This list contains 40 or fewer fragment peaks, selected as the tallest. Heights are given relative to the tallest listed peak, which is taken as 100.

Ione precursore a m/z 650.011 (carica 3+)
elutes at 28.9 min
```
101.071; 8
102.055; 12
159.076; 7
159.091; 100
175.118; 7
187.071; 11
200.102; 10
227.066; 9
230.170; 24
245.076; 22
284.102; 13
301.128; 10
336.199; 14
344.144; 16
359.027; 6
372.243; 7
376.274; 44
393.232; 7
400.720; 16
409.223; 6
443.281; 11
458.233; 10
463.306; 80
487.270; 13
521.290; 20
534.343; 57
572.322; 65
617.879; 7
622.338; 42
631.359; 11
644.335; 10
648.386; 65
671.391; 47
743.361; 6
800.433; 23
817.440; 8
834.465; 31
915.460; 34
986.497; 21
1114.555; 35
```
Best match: [TMT6plex]-AAAEVEDAQWNASK[TMT6plex] [high, 99%]
Monoisotopic mass: 1947.0104 Da
Bond coverage: 12 of 13
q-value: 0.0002
Protein: ABC transporter substrate-binding protein (DQK91_16210, A0A6P1ZEA1)
Organism: Oceanidesulfovibrio marinus
Peaks accounted for: 376.27 = y1+, 463.31 = y2+, 534.34 = y3+, 648.39 = y4+, 834.47 = y5+, 372.24 = b2+, 443.28 = b3+, 572.32 = b4+, 671.39 = b5+, 800.43 = b6+, 915.46 = b7+, 986.50 = b8+, 1114.56 = b9+, 631.36 = y4-NH3+, 817.44 = y5-NH3+, 409.22 = y5-NH3++, 644.34 = parent-NH3+++, 159.08 = internal-AS, 187.07 = internal-DA, 200.10 = internal-AQ, 227.07 = internal-ED-H2O, 245.08 = internal-ED, 301.13 = internal-WN, 344.14 = internal-VED, 101.07 = immonium Q, 102.06 = immonium E, 159.09 = immonium W, 230.17 = tag ion

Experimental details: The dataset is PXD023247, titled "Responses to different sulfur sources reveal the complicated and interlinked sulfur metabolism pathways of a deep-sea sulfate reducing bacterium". The origin of the sample is Oceanidesulfovibrio marinus. Conditions of this sample: run type: fraction series; strain: CS1; material: cells. Digestion enzyme: trypsin. MS/MS on Q Exactive Plus, fragmentation by HCD.